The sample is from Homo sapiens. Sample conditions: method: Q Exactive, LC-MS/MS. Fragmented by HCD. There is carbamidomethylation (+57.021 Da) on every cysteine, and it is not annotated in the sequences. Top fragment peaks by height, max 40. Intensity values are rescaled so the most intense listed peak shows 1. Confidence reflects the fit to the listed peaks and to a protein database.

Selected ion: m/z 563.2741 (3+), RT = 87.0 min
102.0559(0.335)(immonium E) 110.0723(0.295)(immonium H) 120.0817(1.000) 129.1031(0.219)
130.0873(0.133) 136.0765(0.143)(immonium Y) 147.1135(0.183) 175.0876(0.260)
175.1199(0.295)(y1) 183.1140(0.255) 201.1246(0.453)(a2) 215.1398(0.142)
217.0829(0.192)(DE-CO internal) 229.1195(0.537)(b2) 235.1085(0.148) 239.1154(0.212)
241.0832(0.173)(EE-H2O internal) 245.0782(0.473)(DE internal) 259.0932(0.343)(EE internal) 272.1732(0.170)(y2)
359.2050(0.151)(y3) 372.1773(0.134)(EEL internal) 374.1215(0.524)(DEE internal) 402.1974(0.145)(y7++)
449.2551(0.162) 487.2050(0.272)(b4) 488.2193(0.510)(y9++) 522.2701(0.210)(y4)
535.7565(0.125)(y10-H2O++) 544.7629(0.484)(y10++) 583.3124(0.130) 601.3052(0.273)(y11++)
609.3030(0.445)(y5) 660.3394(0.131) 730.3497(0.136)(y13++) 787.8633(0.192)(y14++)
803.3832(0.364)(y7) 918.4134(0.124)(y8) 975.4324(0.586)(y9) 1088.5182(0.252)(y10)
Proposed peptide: IDEELLGDGHSYSPR - 99%
Modifications: none | Calculated mass: 1686.7849 Da | Precursor mass error: +9.2 ppm | Source protein: Proteasome subunit beta type-4 (PSMB4, P28070) | Taxon: Homo sapiens | Observed mass: 1686.800 Da